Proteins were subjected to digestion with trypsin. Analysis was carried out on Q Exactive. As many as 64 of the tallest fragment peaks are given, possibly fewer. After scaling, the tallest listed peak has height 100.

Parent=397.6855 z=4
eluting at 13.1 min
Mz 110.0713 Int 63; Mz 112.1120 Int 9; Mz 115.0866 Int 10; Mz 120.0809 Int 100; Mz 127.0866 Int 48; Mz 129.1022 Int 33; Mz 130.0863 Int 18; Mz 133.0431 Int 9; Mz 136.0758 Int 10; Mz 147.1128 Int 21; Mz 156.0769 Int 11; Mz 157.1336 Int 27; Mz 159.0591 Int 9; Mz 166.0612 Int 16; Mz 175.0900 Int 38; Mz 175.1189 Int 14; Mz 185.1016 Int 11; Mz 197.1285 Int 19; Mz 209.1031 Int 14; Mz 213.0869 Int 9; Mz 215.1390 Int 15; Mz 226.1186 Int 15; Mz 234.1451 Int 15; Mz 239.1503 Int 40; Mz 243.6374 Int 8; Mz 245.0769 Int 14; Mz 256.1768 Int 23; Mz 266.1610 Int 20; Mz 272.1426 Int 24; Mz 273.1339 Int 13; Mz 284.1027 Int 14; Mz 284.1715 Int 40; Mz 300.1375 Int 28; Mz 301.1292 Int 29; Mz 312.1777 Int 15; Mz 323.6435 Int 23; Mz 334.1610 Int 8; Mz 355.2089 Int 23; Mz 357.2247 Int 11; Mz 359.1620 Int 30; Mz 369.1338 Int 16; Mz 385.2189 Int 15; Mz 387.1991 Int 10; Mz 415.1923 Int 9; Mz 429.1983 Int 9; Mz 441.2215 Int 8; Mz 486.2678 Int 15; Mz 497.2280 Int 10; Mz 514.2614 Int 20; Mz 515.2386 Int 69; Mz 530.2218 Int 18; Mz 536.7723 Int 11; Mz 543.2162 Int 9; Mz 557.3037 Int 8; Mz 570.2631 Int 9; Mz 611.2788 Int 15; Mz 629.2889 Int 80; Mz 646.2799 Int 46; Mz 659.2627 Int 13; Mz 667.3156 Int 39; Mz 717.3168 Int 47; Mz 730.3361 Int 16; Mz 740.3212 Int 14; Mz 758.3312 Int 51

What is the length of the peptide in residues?
13 residues long.

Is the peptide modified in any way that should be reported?
Yes (carbamidomethylation on C10).

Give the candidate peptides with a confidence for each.
VREEDEIAMC[Carbamidomethyl]AHK, 99%

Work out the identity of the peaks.
110.0713 immonium H | 120.0809 b2-NH3^2 | 129.1022 y1-H2O | 130.0863 y1-NH3 | 133.0431 immonium C(cam) | 147.1128 y1 | 209.1031 internal-AH | 239.1503 b2-NH3 | 245.0769 internal-ED | 256.1768 b2 | 266.1610 y2-H2O | 284.1715 y2 | 323.6435 y5^2 | 355.2089 y3 | 357.2247 a3 | 359.1620 y6^2 | 369.1338 internal-C[Carbamidomethyl]AH | 385.2189 b3 | 415.1923 internal-REE | 429.1983 internal-DEIA | 486.2678 a4 | 497.2280 y4-H2O | 514.2614 b4 | 515.2386 y4 | 530.2218 internal-REED | 611.2788 b5-H2O | 629.2889 b5 | 646.2799 y5 | 717.3168 y6 | 730.3361 a6 | 740.3212 b6-H2O | 758.3312 b6

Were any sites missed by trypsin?
Yes: after R2 (1 in all).

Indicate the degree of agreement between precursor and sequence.
The error is -3.3 ppm relative to the theoretical m/z of 397.6868.